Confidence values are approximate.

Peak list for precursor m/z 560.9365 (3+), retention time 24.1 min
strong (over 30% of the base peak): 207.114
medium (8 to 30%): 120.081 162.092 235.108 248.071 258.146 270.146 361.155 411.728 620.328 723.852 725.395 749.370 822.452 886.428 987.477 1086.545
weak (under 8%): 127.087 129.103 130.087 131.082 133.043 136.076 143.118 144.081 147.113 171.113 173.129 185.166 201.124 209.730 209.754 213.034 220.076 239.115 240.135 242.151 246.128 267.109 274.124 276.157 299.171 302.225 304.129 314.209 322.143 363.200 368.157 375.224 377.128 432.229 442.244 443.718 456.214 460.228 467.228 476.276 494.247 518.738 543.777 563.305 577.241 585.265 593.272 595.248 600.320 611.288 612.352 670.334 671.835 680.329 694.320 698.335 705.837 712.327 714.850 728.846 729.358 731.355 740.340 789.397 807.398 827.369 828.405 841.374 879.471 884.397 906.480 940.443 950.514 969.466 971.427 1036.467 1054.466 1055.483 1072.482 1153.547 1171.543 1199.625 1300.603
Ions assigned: {"y1 +K": 147.11, "y2 +E": 276.16, "y3 +V": 375.22, "y4 +T": 476.28, "y5 +S": 563.31, "y6 +G": 620.33, "y7 +E": 749.37, "y8 +H": 886.43, "y8^2+": 443.72, "y9 +T": 987.48, "y9^2+": 494.25, "y10 +V": 1086.55, "y10^2+": 543.78, "y11 +L": 1199.63, "y11^2+": 600.32, "y12^2+ +C[Carbamidomethyl]": 680.33, "y13^2+ +S": 723.85, "b2 +SF": 235.11, "b3 +S": 322.14, "b6 +C[Carbamidomethyl]LV": 694.32, "y1-18": 129.10, "y1-17": 130.09, "y2-18": 258.15, "y7-18": 731.36, "y9-18": 969.47, "y13-18^2+": 714.85, "b3-18": 304.13, "b5-18": 577.24, "a2": 207.11, "internal VT-28": 173.13, "internal VT": 201.12, "internal SC[Carbamidomethyl]-28": 220.08, "internal TH": 239.12, "internal C[Carbamidomethyl]L-28": 246.13, "internal SC[Carbamidomethyl]": 248.07, "internal HE": 267.11, "internal C[Carbamidomethyl]L": 274.12, "internal LVT": 314.21, "internal SC[Carbamidomethyl]L": 361.16, "internal THE": 368.16, "internal VTHE": 467.23, "imm F": 120.08, "imm C(cam)": 133.04}
Ranking:
- SFSC[Carbamidomethyl]LVTHEGSTVEK | 0.99
PTMs: carbamidomethylation on C4
Molecular formula: C71H113N19O26S
Monoisotopic mass: 1679.7825 Da
Bonds covered: 13 of 14
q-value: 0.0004
Order not shown by the fragments: S1-F2

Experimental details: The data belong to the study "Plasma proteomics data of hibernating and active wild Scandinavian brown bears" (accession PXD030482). The sample was sourced from Ursus arctos arctos. EDTA plasma denatured with deoxycholate, reduced, alkylated, 50K MWCO filtration, permeate trypsin digested, StageTip desalted; nanoLC (C18, 60 min gradient) Q Exactive HF, data-dependent top-20 HCD, positive mode. Recorded for this sample: material: blood plasma (EDTA); extract: 50K MWCO filter permeate. The proteins underwent trypsin digestion. Mass spectrometer Q Exactive HF, fragmentation HCD.